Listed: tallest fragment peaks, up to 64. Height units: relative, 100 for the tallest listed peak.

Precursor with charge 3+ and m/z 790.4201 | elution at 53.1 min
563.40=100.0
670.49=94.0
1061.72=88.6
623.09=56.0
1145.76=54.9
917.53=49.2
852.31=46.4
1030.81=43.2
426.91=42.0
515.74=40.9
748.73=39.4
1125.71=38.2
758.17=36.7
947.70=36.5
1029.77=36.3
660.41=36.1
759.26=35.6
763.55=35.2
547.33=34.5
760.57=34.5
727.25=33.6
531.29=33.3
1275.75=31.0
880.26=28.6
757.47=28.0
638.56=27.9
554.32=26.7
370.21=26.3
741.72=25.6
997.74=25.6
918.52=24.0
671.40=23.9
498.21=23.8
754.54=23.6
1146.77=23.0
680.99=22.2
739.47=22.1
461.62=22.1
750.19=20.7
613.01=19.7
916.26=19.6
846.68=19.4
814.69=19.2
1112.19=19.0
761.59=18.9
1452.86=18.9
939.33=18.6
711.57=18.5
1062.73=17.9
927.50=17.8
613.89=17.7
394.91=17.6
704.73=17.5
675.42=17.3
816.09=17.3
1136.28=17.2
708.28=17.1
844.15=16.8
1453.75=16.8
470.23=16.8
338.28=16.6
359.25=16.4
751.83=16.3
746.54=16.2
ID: M[Oxidation]RGHQLLSADVDIKELAVETK, probability 0.99
Modified residues: oxidation on M1 | Elemental formula: C101H173N29O34S | Theoretical neutral mass: 2368.2420 Da | Precursor error: -1.5 ppm | Share of listed intensity explained: 55% | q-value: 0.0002
Ions assigned:
m/z 359.25: y3-H2O
m/z 426.91: b7++
m/z 470.23: b8++ or a4
m/z 498.21: b4
m/z 547.33: y5
m/z 554.32: b10-H2O++
m/z 563.40: b10++
m/z 613.01: b11++
m/z 623.09: y11++
m/z 660.41: y6
m/z 670.49: b12++
m/z 708.28: b19+++
m/z 727.25: b13++
m/z 739.47: b6
m/z 741.72: y20+++ or b20+++
m/z 816.09: y15++
m/z 846.68: b15-H2O++
m/z 852.31: b7
m/z 917.53: y8
m/z 918.52: y8 isotope
m/z 939.33: b8 or b17-NH3++
m/z 947.70: b17++
m/z 1030.81: y9
m/z 1061.72: b19++
m/z 1125.71: b10
m/z 1145.76: y10
m/z 1146.77: y10 isotope
m/z 1452.86: b13
m/z 1453.75: b13 isotope

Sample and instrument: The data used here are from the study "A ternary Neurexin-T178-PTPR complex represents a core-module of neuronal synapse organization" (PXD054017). The study's record names Mus musculus and Rattus norvegicus. Experimental condition: material: brain membrane fraction; treatment: affinity purification with anti-NRX1A; method: Orbitrap Elite, CID top10. Protease: trypsin. The experiment used CID for fragmentation. MS2 resolution: low (0.5 m/z tolerance).